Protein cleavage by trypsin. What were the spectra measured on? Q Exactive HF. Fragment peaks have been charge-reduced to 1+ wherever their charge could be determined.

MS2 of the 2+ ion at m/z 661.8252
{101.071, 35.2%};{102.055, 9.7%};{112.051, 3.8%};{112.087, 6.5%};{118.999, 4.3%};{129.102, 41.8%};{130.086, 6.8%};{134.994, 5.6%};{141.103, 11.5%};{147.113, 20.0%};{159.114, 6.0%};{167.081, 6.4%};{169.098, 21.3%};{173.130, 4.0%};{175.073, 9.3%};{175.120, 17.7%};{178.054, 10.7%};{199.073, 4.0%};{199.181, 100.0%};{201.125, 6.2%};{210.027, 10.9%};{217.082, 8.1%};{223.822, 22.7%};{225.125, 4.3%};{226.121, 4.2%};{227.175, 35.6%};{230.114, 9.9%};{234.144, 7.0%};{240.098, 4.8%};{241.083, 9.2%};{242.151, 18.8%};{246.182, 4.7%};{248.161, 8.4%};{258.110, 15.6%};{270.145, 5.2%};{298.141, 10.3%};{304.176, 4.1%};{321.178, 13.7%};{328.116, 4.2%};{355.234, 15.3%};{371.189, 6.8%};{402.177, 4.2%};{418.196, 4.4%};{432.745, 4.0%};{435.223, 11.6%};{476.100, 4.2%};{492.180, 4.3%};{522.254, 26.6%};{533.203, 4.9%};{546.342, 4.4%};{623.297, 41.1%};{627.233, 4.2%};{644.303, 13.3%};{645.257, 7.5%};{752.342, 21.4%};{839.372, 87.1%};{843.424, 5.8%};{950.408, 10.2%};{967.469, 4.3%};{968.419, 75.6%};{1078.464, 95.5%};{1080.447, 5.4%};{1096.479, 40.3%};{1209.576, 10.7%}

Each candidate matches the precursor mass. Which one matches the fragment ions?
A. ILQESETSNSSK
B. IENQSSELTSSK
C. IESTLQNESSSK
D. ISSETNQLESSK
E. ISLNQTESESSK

Candidate A: ILQESETSNSSK. Matched ions (b and y): 13 for A, 4 for B, 4 for C, 5 for D and 5 for E.

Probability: 99%
Ions assigned: Q immonium = 101.07; E immonium = 102.06; y1-H2O = 129.10; y1-NH3 = 130.09; y1 = 147.11; internal SS = 175.07; internal ES-H2O = 199.07; a2 = 199.18; internal ES = 217.08; b2 = 227.18; internal QE-CO = 230.11; y2 = 234.14; internal QE-H2O = 240.10; internal LQ = 242.15; internal QE = 258.11; y3 = 321.18; b3 = 355.23; y4-NH3 = 418.20; y4 = 435.22; y5 = 522.25; y6 = 623.30; y7 = 752.34; y8 = 839.37; y9-H2O = 950.41; y9 = 968.42; y10-H2O = 1078.46; y10 = 1096.48; y11 = 1209.58